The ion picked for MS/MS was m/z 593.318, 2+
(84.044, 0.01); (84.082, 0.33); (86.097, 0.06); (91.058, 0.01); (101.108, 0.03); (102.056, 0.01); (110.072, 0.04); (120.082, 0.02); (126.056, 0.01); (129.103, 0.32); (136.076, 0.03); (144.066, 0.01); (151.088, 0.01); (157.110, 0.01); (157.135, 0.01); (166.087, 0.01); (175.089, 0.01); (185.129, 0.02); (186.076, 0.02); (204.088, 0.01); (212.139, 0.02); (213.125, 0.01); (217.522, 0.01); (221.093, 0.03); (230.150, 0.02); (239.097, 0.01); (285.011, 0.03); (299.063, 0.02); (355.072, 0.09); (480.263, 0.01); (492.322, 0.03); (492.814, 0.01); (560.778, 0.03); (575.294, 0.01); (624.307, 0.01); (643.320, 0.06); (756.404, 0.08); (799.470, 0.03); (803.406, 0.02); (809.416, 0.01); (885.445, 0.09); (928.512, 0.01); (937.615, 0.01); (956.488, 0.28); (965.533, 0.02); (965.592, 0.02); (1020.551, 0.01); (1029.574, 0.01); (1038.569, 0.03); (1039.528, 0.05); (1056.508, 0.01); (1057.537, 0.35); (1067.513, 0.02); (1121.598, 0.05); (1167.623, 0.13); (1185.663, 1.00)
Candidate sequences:
1. KTAEIYRASF [99%]
Formula: C54H84N14O16
Theoretical neutral mass: 1184.6190 Da
Intensity explained: 41%
Cleavages seen: 7 of 9
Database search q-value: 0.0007
From protein: Protein N-terminal asparagine amidohydrolase (NTAN1, Q96AB6)
Taxon: Homo sapiens
Order not shown by the fragments: R7-S9
Ion assignments:
(84.044, 0.01) E-H2O immonium; (84.082, 0.33) K-NH3 immonium; (86.097, 0.06) L/I immonium; (91.058, 0.01) ?; (101.108, 0.03) a1+; (102.056, 0.01) E immonium; (110.072, 0.04) ?; (120.082, 0.02) F immonium; (126.056, 0.01) ?; (129.103, 0.32) ?; (136.076, 0.03) Y immonium; (144.066, 0.01) ?; (151.088, 0.01) ?; (157.110, 0.01) ?; (157.135, 0.01) ?; (166.087, 0.01) y1+; (175.089, 0.01) ?; (185.129, 0.02) ?; (186.076, 0.02) ?; (204.088, 0.01) ?; (212.139, 0.02) b2-H2O+; (213.125, 0.01) b2-NH3+; (217.522, 0.01) ?; (221.093, 0.03) ?; (230.150, 0.02) b2+; (239.097, 0.01) ?; (285.011, 0.03) ?; (299.063, 0.02) ?; (355.072, 0.09) ?; (480.263, 0.01) y4+; (492.322, 0.03) ?; (492.814, 0.01) ?; (560.778, 0.03) ?; (575.294, 0.01) ?; (624.307, 0.01) ?; (643.320, 0.06) y5+; (756.404, 0.08) y6+; (799.470, 0.03) ?; (803.406, 0.02) ?; (809.416, 0.01) ?; (885.445, 0.09) y7+; (928.512, 0.01) ?; (937.615, 0.01) ?; (956.488, 0.28) y8+; (965.533, 0.02) ?; (965.592, 0.02) ?; (1020.551, 0.01) b9+; (1029.574, 0.01) ?; (1038.569, 0.03) ?; (1039.528, 0.05) y9-H2O+; (1056.508, 0.01) ?; (1057.537, 0.35) y9+; (1067.513, 0.02) ?; (1121.598, 0.05) ?; (1167.623, 0.13) ?; (1185.663, 1.00) ?

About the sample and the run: The sample originates from Homo sapiens. Protease: none. Note that the instrument was orbitrap.